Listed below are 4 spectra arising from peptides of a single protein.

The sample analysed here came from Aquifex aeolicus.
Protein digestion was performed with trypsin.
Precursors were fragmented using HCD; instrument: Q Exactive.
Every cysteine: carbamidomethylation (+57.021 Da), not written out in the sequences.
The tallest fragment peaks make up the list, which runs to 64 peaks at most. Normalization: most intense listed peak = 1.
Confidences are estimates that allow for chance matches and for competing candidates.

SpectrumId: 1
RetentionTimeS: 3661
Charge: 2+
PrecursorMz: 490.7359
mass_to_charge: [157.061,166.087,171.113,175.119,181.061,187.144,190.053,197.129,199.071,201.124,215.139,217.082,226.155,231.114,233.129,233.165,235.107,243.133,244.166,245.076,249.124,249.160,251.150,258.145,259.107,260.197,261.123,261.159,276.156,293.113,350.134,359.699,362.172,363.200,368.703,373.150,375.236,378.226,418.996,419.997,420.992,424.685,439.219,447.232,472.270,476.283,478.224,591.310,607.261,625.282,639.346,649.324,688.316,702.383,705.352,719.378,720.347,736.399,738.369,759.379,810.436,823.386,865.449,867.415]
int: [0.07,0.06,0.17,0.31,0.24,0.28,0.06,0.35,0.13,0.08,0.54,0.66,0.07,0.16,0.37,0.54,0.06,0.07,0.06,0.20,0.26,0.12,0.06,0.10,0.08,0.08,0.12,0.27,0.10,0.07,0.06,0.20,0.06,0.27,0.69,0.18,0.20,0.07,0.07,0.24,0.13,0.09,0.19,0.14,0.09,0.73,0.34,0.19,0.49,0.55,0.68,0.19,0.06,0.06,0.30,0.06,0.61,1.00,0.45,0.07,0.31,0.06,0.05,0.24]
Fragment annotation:
| m/z | ion |
|---|---|
| 175.12 | y1 |
| 375.24 | y3 |
| 476.28 | y4 |
| 639.35 | y5 |
| 736.40 | y6 |
| 368.70 | y6++ |
| 865.45 | y7 |
| 245.08 | b2 |
| 719.38 | y6-NH3 |
| 359.70 | y6-H2O++ |
| 217.08 | a2 |
| 362.17 | int(PYT) |
Likeliest peptide: DEPYTSLR 99%

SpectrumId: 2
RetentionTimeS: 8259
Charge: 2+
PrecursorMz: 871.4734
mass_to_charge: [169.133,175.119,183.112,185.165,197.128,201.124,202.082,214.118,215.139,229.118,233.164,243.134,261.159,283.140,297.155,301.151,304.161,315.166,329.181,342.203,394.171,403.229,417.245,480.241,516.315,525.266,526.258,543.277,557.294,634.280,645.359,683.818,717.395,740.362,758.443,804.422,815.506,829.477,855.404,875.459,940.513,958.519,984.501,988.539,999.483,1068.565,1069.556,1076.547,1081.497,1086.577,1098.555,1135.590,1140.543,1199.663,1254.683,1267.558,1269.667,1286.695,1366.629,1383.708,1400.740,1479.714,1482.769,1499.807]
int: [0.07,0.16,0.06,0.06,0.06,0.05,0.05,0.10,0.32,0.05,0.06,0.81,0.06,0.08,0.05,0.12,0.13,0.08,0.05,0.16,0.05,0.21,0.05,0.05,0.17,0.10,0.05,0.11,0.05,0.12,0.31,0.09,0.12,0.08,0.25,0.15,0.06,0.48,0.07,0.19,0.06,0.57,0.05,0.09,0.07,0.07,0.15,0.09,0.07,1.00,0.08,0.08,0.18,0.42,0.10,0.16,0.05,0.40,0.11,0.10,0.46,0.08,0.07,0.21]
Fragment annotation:
| m/z | ion |
|---|---|
| 175.12 | y1 |
| 304.16 | y2 |
| 403.23 | y3 |
| 516.32 | y4 |
| 645.36 | y5 |
| 758.44 | y6 |
| 829.48 | y7 |
| 958.52 | y8 |
| 1086.58 | y9 |
| 1199.66 | y10 |
| 1286.70 | y11 |
| 1400.74 | y12 |
| 1499.81 | y13 |
| 243.13 | b2 |
| 342.20 | b3 |
| 543.28 | b5 |
| 984.50 | b9 |
| 940.51 | y8-H2O |
| 1068.57 | y9-H2O |
| 1069.56 | y9-NH3 |
| 1269.67 | y11-NH3 |
| 1383.71 | y12-NH3 |
| 1482.77 | y13-NH3 |
| 525.27 | b5-H2O |
| 215.14 | a2 |
| 183.11 | int(SL-H2O) |
| 201.12 | int(SL) |
| 202.08 | int(NS) |
| 214.12 | int(VN) |
| 229.12 | int(EV) |
| 283.14 | int(VNS-H2O) |
| 297.16 | int(NSL-H2O) |
| 301.15 | int(VNS) |
| 315.17 | int(NSL) |
| 329.18 | int(SLQ) |
Likeliest peptide: IEVNSLQEAIEIVER 99%
Probable second peptide in the scan: GLVEHFGDPEGEVLFIASGTAAAQAK, 3+, precursor 872.11. Ions: y4 417.25, y9 804.42, b8 855.40, y10 875.46, y11 988.54, b10 1081.50, b12 1267.56, b13 1366.63, b14 1479.71

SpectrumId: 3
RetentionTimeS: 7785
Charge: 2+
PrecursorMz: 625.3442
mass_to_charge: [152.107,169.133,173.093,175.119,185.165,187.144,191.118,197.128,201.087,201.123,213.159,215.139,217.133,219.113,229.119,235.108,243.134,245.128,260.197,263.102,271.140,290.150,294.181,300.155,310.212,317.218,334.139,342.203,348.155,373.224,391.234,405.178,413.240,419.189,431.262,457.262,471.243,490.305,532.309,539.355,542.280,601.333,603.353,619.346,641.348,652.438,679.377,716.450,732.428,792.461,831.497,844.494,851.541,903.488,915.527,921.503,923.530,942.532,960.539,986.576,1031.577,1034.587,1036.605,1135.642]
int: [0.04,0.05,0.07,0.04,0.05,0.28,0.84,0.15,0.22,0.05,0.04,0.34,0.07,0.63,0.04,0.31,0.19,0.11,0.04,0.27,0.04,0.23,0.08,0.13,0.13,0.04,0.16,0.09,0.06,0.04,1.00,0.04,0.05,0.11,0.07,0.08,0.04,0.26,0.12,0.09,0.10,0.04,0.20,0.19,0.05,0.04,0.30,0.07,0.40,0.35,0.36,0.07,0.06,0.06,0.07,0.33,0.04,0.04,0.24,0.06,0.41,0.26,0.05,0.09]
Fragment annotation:
| m/z | ion |
|---|---|
| 294.18 | y2 |
| 391.23 | y3 |
| 490.31 | y4 |
| 619.35 | y5 |
| 732.43 | y6 |
| 831.50 | y7 |
| 960.54 | y8 |
| 1031.58 | y9 |
| 219.11 | b2 |
| 290.15 | b3 |
| 419.19 | b4 |
| 373.22 | y3-H2O |
| 601.33 | y5-H2O |
| 942.53 | y8-H2O |
| 191.12 | a2 |
| 169.13 | int(VP-CO) |
| 173.09 | int(AE-CO) |
| 185.17 | int(VL-CO) |
| 197.13 | int(VP) |
| 201.09 | int(AE) |
| 201.12 | int(EV-CO) |
| 213.16 | int(VL) |
| 217.13 | int(PF-CO) |
| 229.12 | int(EV) |
| 243.13 | int(LE) |
| 245.13 | int(PF) |
| 300.16 | int(AEV) |
| 342.20 | int(EVL) |
| 348.16 | int(FAE) |
| 413.24 | int(AEVL) |
| 471.24 | int(EVLE) |
Likeliest peptide: AFAEVLEVPFK 99%
Probable second peptide in the scan: LTLEIFTNGIK, 2+, precursor 624.86. Ions: b2 215.14, y2 260.20, y3 317.22, y4 431.26, b4 457.26, y5 532.31, y6 679.38, y7 792.46, y8 921.50, y9 1034.59, y10 1135.64

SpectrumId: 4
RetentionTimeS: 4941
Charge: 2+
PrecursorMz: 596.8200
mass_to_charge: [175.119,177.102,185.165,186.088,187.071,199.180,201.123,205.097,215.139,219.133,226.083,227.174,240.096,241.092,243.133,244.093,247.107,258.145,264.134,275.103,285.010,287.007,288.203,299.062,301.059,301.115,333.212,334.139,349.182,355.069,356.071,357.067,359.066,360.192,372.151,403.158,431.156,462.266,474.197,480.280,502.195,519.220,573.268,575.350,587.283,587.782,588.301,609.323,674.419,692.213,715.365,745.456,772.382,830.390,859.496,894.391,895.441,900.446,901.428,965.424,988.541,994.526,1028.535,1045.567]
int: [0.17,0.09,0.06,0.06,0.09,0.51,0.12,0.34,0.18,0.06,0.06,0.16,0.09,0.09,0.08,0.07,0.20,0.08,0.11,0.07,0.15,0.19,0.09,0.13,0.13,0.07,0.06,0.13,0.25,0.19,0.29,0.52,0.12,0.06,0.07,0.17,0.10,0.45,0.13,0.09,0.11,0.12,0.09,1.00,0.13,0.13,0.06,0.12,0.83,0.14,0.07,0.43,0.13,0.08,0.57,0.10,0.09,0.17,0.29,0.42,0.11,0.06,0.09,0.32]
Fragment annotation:
| m/z | ion |
|---|---|
| 175.12 | y1 |
| 349.18 | y3 |
| 462.27 | y4 |
| 575.35 | y5 |
| 674.42 | y6 |
| 745.46 | y7 |
| 859.50 | y8 |
| 988.54 | y9 |
| 1045.57 | y10 |
| 205.10 | b2 |
| 334.14 | b3 |
| 519.22 | b5 |
| 1028.54 | y10-NH3 |
| 431.16 | b4-NH3 |
| 502.20 | b5-NH3 |
| 177.10 | a2 |
| 588.30 | precursor-NH3++ |
| 186.09 | int(NA) |
| 187.07 | int(GE) |
| 199.18 | int(IL-CO) |
| 201.12 | int(LS) |
| 226.08 | int(EN-H2O) |
| 227.17 | int(IL) |
| 244.09 | int(EN) |
| 301.12 | int(GEN) |
| 372.15 | int(GENA) |
Likeliest peptide: FGENAVILSSR 99%

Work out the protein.
Flagellar biosynthesis protein FlhF (flhF, O67266).

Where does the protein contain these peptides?
IEVNSLQEAIEIVER (6-20), FGENAVILSSR (22-32), DEPYTSLR (147-154), AFAEVLEVPFK (221-231).

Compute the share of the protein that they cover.
45 of 373 amino acid residues (12%).